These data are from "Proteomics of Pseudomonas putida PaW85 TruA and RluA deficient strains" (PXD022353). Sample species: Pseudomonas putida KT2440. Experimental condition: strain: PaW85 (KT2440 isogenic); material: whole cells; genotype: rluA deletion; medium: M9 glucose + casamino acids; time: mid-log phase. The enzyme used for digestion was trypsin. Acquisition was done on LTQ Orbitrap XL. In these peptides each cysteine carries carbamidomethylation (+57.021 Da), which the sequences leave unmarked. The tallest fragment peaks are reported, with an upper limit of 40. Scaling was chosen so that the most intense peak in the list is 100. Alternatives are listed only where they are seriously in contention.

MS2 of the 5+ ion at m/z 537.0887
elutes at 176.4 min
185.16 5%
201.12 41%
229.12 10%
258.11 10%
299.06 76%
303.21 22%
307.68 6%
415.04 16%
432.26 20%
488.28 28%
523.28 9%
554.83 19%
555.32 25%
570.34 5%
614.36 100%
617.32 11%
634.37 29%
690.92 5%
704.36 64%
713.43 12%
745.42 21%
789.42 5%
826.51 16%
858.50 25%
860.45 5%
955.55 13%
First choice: AADFKGVAHNSAQYIHLLAEIEKR
ID confidence: 0.90
Molecular formula: C120H189N35O35
Explained intensity: 20%
Backbone bonds with an ion: 6 of 23
Species: Pseudomonas putida
Measured neutral mass: 2680.407 Da
What each peak is:
- 858.50: y7
- 303.21: y2
- 745.42: y6
- 432.26: y3
- 554.83: y9^2
- 258.11: b3
Likely interfering peptide: EVLGAALELVPDVKR/3 at m/z 536.98, with b2 229.12, y5 614.36, y6 713.43, y7 826.51, y8 955.55